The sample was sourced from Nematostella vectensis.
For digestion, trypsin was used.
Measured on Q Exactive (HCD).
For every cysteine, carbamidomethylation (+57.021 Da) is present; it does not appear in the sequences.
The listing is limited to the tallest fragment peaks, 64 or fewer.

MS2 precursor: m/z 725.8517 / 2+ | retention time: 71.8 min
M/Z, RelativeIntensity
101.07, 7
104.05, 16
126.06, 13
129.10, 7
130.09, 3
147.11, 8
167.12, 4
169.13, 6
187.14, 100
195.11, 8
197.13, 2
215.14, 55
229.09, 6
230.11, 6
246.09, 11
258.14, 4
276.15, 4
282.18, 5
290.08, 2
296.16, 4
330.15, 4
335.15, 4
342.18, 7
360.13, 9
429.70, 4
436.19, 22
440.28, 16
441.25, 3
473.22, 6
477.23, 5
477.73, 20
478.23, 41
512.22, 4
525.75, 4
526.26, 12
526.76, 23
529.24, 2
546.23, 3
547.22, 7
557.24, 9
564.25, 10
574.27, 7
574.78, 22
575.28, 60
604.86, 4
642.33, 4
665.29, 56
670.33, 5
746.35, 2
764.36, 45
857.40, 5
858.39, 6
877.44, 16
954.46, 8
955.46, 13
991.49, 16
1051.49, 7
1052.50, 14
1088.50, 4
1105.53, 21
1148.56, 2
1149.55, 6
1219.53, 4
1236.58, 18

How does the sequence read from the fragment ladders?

The precursor has m/z 725.8517 and charge 2+, which gives a neutral mass of 1449.689 Da.

y-ion ladder, read starting at the C-terminus, from H2O plus a proton (19.018):
y1 147.11: +128.09 = K
y2 276.15: +129.04 = E
y3 436.19: +160.04 = C(+57.02)
y4 564.25: +128.06 = Q
y5 665.29: +101.04 = T
y6 764.36: +99.07 = V
y7 877.44: +113.08 = L/I
y8 991.49: +114.05 = N
y9 1105.53: +114.04 = N
y10 1236.58: +131.05 = M
From the last y ion to the intact peptide (MH+): 214.12 = a gap (could be L/I + T, in either order)

Result: <gap 214.12>MNNLVTQCEK, incomplete where a mass is shown. L is written for L/I.

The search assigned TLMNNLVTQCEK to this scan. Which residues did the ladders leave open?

The gap of 214.12 is TL, calculated 214.132.
Calculated mass 1449.696 Da; observed 1449.689 Da.

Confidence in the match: confident
Peak assignments:
ion	m/z
a2+	187.14
y5+	665.29
b2+	215.14
y6+	764.36
y3+	436.19
y9+	1105.53
y10+	1236.58
M immonium	104.05
y7+	877.44
y8+	991.49
int. MN	246.09
y4+	564.25
int. MNN	360.13
b5-NH3+	557.24
y1+	147.11
y4-NH3+	547.22
y1-H2O+	129.10
Q immonium	101.07
int. NNL	342.18
int. TQ	230.11
int. LMNN	473.22
int. NN	229.09
b6-NH3+	670.33
y2+	276.15
y9-NH3+	1088.50
y10-NH3+	1219.53
y2-H2O+	258.14
int. NNLV	441.25
y4-H2O+	546.23
y1-NH3+	130.09
int. CE	290.08
b2-H2O+	197.13
y6-H2O+	746.35